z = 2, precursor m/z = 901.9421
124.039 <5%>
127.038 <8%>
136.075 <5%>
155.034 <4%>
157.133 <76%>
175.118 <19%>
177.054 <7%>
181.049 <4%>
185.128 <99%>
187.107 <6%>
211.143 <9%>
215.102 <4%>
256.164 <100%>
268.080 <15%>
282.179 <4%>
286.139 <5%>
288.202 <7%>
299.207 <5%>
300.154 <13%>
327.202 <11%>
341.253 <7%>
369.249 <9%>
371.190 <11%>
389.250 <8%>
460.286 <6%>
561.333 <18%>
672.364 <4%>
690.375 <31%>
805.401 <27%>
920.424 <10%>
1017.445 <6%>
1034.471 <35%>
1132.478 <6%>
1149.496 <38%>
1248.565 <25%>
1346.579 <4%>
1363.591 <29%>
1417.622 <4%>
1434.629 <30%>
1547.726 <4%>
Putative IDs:
#1 AIALADVDNDDETATLR (firm)
Modifications: none
Elemental formula: C74H123N21O31
Precursor error: +0.1 ppm
Cleavages seen: 15 of 16
Peptide ends: one end was not made by the enzyme
Explained peaks:
157.133 a2
175.118 y1
185.128 b2
187.107 int(DV-CO)
215.102 int(DV)
256.164 b3
286.139 int(ADV)
288.202 y2
300.154 int(LAD)
341.253 a4
369.249 b4
371.190 int(ALAD)
389.250 y3
460.286 y4
561.333 y5
672.364 y6-H2O
690.375 y6
805.401 y7
920.424 y8
1017.445 y9-NH3
1034.471 y9
1132.478 y10-NH3
1149.496 y10
1248.565 y11
1363.591 y12
1434.629 y13
1547.726 y14

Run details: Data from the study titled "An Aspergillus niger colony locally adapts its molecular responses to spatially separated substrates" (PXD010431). Sampled organism(s): Aspergillus niger. Colony section proteins digested with trypsin; peptides analysed by LC-MS/MS on a Q Exactive. The sample: extract: tryptic peptides. Protease: trypsin. Mass spectrometer: Q Exactive.